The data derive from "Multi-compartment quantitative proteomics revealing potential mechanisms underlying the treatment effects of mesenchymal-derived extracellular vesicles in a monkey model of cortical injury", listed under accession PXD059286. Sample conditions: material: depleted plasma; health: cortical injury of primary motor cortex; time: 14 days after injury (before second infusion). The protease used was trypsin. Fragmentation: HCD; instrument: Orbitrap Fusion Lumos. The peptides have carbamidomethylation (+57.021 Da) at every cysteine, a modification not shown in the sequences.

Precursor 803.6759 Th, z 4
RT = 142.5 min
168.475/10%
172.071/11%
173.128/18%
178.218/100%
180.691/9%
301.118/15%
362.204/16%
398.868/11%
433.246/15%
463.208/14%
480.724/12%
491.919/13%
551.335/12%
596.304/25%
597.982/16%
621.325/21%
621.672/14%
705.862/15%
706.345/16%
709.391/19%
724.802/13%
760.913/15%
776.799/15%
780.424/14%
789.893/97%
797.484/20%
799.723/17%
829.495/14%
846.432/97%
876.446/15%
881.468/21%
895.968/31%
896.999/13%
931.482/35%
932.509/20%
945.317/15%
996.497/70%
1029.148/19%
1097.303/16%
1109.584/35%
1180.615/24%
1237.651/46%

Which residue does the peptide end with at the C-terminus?
Lysine, K.

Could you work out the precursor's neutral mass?
3210.674 Da, from (m/z − 1.00728) × 4.

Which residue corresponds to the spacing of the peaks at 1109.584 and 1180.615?
A gap of 71.031 fits alanine (A), residue mass 71.037.

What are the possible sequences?
NGESVKLHLETDSPALVALGALDTALYAAGSK
Estimated confidence: 0.99
Runners-up: none in contention

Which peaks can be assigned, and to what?
362.20  y(4)
433.25  y(5)
596.30  y(6)
709.39  y(7)
780.42  y(8)
881.47  y(9)
996.50  y(10)
1109.58  y(11)
1180.62  y(12)
1237.65  y(13)
760.91  y(16)^2
172.07  b(2)
301.12  b(3)
789.89  b(15)^2
846.43  b(16)^2
895.97  b(17)^2
931.48  b(18)^2
621.33  b(18)^3

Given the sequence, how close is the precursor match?
m/z (calc) = 803.6766; error = -0.8 ppm.